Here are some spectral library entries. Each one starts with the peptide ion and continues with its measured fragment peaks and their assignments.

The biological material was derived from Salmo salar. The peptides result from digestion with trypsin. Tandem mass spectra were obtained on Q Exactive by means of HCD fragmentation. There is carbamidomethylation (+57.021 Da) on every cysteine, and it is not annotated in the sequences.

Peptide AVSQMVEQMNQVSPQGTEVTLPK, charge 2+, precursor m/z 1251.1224
pk 101.071 4.7 imm(Q)
pk 129.102 17.2 y1-H2O
pk 130.086 4.6 y1-NH3
pk 143.118 7.6 a2
pk 147.112 17.7 y1
pk 171.113 14.6 b2
pk 198.088 6.0 int SQ-H2O
pk 209.129 4.4
pk 216.098 21.4 int SQ
pk 226.118 4.5 int PQ
pk 226.155 17.0 y2-H2O
pk 229.118 7.2 int VE
pk 231.117 6.1 int MV
pk 233.123 4.4
pk 243.080 3.7
pk 244.166 100.0 y2
pk 258.108 3.9 int EQ
pk 258.145 5.6 b3
pk 260.108 5.7 int QM
pk 302.154 9.1
pk 315.165 5.3 int VSQ
pk 325.153 3.8
pk 347.139 14.0 int SQM
pk 357.249 15.4 y3
pk 366.176 5.6
pk 368.192 6.4 b4-H2O
pk 374.151 5.1 int QMN
pk 386.204 9.4 b4
pk 411.170 3.7
pk 413.184 4.2
pk 418.173 4.4
pk 428.198 5.3
pk 441.246 7.6
pk 446.207 9.1 int VSQM
pk 458.297 20.9 y4
pk 485.180 5.3
pk 489.253 3.9
pk 499.234 6.7 b5-H2O
pk 500.219 4.8 b5-NH3
pk 514.231 3.8
pk 517.241 19.7 b5
pk 557.364 9.4 y5
pk 571.291 5.1
pk 598.302 6.7 b6-H2O
pk 599.291 4.4 b6-NH3
pk 612.298 4.9 int PQGTEV
pk 616.312 9.9 b6
pk 628.276 3.7
pk 646.285 5.1
pk 686.400 5.3 y6
pk 727.350 5.2 b7-H2O
pk 782.363 4.3
pk 808.420 4.2
pk 826.428 7.6
pk 844.474 8.2 y8
pk 873.409 6.3 b8
pk 895.444 5.5
pk 1069.592 27.1 y10
pk 1138.591 4.1 y11-H2O
pk 1156.620 27.0 y11
pk 1255.657 7.8
pk 1256.678 5.8
pk 1340.749 4.3
pk 1497.766 8.2 y14
Confidence: 0.99

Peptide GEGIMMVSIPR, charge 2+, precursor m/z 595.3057
pk 102.055 5.7 imm(E)
pk 104.053 15.7 imm(M)
pk 110.072 9.4
pk 120.081 9.2
pk 129.102 8.4
pk 130.087 4.8
pk 136.076 5.3
pk 140.082 4.3
pk 141.066 14.6
pk 143.118 50.6 int GI-CO
pk 145.097 4.0
pk 147.113 6.5
pk 156.077 4.0
pk 159.076 20.6 a2
pk 159.091 4.9
pk 159.113 4.5 int VS-CO
pk 169.134 2.9
pk 171.112 5.3 int GI
pk 173.128 7.2 int SI-CO
pk 175.119 14.3 y1
pk 183.113 4.0 int SI-H2O
pk 187.071 34.4 b2
pk 187.089 5.3
pk 187.107 3.5 int VS
pk 189.069 3.3
pk 199.180 4.9
pk 200.139 9.2
pk 201.123 7.3 int SI
pk 217.137 3.7
pk 226.082 3.6 b3-H2O
pk 229.118 4.0
pk 235.092 5.1 int MM-CO
pk 244.093 49.7 b3
pk 244.165 7.0
pk 255.146 22.3 y2-NH3
pk 257.132 4.6
pk 263.088 7.6 int MM
pk 272.172 30.9 y2
pk 282.107 5.4
pk 285.009 3.4
pk 299.062 4.0
pk 302.151 5.0 int GIM
pk 311.171 17.2
pk 312.154 4.2
pk 329.182 26.0 a4
pk 355.069 4.3
pk 357.069 6.6
pk 357.173 5.1 b4
pk 367.196 4.0
pk 375.132 3.7
pk 385.257 7.2 y3
pk 386.173 2.9
pk 395.192 5.0
pk 431.177 4.0
pk 460.223 5.8
pk 472.288 39.3 y4
pk 571.356 41.2 y5
pk 573.339 5.4
pk 702.396 59.5 y6
pk 833.436 100.0 y7
pk 918.458 3.1
pk 946.494 2.9
pk 962.454 3.2
pk 1003.541 12.4 y9
Confidence: 0.99

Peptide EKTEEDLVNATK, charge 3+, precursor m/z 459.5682
pk 101.071 4.6
pk 102.055 8.4 a1
pk 110.072 22.8
pk 120.081 5.7
pk 129.102 100.0 y1-H2O
pk 130.086 50.9 y1-NH3
pk 136.076 15.7
pk 147.113 89.6 y1
pk 155.118 4.7
pk 157.133 6.4
pk 166.061 4.3
pk 175.119 7.1
pk 176.082 5.6
pk 183.113 6.3
pk 186.087 4.6
pk 200.139 12.1
pk 201.123 9.6
pk 204.134 5.8
pk 214.119 5.3
pk 217.137 5.8
pk 220.119 24.7
pk 221.103 33.1
pk 225.098 6.2
pk 229.118 5.9
pk 230.149 6.5 a2
pk 231.097 4.4
pk 240.134 14.6 b2-H2O
pk 242.186 13.1
pk 243.170 4.6
pk 244.166 5.3
pk 248.114 36.0
pk 248.159 17.0 y2
pk 249.098 77.3
pk 249.159 9.7
pk 258.145 9.3 b2
pk 260.197 96.9
pk 266.126 7.4
pk 289.162 5.1
pk 319.198 10.5 y3
pk 341.183 4.4 b3-H2O
pk 375.224 11.3
pk 392.182 13.0
pk 411.178 13.2
pk 412.161 27.1
pk 416.214 9.0 y4-NH3
pk 420.733 7.7
pk 429.189 4.9
pk 433.240 26.0 y4
pk 442.277 4.9
pk 449.740 5.6
pk 450.237 19.2
pk 470.223 5.5 b4-H2O
pk 506.276 4.9
pk 517.772 4.4
pk 524.257 6.2
pk 525.254 4.8
pk 529.241 4.7
pk 532.309 20.5 y5
pk 637.316 4.3
pk 639.288 31.7
pk 640.279 37.2
pk 651.370 14.9
pk 714.289 6.4 b6-H2O
pk 732.299 4.8 b6
Confidence: 0.99

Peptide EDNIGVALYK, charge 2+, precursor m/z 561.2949
pk 101.071 6.5
pk 102.055 19.1 a1
pk 110.072 8.4
pk 120.081 14.8
pk 129.102 32.7 y1-H2O
pk 130.086 25.1 y1-NH3
pk 133.061 5.2
pk 136.075 29.3 imm(Y)
pk 142.122 6.1
pk 145.097 6.9
pk 147.113 45.9 y1
pk 155.081 5.6
pk 157.097 13.8 int GV
pk 157.133 7.3 int AL-CO
pk 159.092 16.3
pk 173.092 7.2
pk 175.119 17.6
pk 181.061 18.0
pk 183.113 16.3
pk 185.128 5.3 int AL
pk 185.165 7.0
pk 187.144 13.8
pk 199.071 23.7
pk 200.139 23.9 int NI-CO
pk 217.082 16.4 a2
pk 227.066 48.1 b2-H2O
pk 228.134 47.6 int NI
pk 230.077 8.5 int DN
pk 245.076 28.2 b2
pk 249.160 5.3
pk 254.150 5.2
pk 278.077 5.5
pk 292.166 10.7 y2-H2O
pk 296.088 13.9
pk 310.176 78.1 y2
pk 310.212 5.7
pk 313.113 7.2
pk 313.223 12.2
pk 323.099 17.1
pk 324.083 7.5
pk 341.109 73.0 b3-H2O
pk 341.219 21.8 int IGVA
pk 359.120 23.3 b3
pk 391.158 20.4
pk 409.172 19.9
pk 423.261 20.0 y3
pk 426.197 26.5
pk 454.194 8.6 b4-H2O
pk 459.258 6.6
pk 476.284 8.5 y4-H2O
pk 494.185 7.8
pk 494.297 38.2 y4
pk 504.282 8.2
pk 511.214 10.3 b5-H2O
pk 551.222 5.1
pk 593.364 11.1 y5
pk 600.308 8.2
pk 612.767 5.6
pk 650.387 100.0 y6
pk 664.302 9.0
pk 763.464 9.9 y7
pk 843.407 10.9
pk 877.509 7.3 y8
pk 907.404 6.1
Confidence: 0.99